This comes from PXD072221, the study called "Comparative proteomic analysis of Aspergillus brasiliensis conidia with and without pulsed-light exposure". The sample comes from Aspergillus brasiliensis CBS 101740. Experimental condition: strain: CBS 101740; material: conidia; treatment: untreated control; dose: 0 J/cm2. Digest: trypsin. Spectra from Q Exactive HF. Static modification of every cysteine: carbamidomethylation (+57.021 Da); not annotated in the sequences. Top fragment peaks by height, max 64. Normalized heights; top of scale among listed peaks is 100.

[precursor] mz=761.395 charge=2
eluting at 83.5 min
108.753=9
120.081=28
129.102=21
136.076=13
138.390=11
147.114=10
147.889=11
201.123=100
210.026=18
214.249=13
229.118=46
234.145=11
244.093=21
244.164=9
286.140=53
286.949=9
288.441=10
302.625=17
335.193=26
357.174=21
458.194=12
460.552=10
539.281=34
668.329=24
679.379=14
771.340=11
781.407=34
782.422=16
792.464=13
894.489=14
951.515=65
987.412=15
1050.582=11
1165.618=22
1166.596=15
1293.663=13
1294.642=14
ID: DLGADVGLLEGFTSK - secure, 99%
Mods: none
Theoretical neutral mass: 1520.7722 Da
Backbone bonds with an ion: 12 of 14
From protein: Oxaloacetate acetylhydrolase (ASPBRDRAFT_78113, A0A1L9U8I8)
Location: 223-237
Species: Aspergillus brasiliensis
Assignments:
ion	m/z
F immonium	120.08
y_1-H2O	129.10
y_1	147.11
a_2	201.12
b_2	229.12
y_2	234.15
internal-GAD	244.09
b_3	286.14
y_3	335.19
b_4	357.17
y_5	539.28
y_6	668.33
y_7	781.41
y_8	894.49
y_9	951.52
y_10	1050.58
y_11	1165.62
y_13	1293.66
Probable co-eluting peptide: SIVHEIILM(+15.99)LESEGYFDRN, charge 3, m/z 761.04; its peaks: b_6 679.38, y_6 771.34, b_7 792.46, y_8 987.41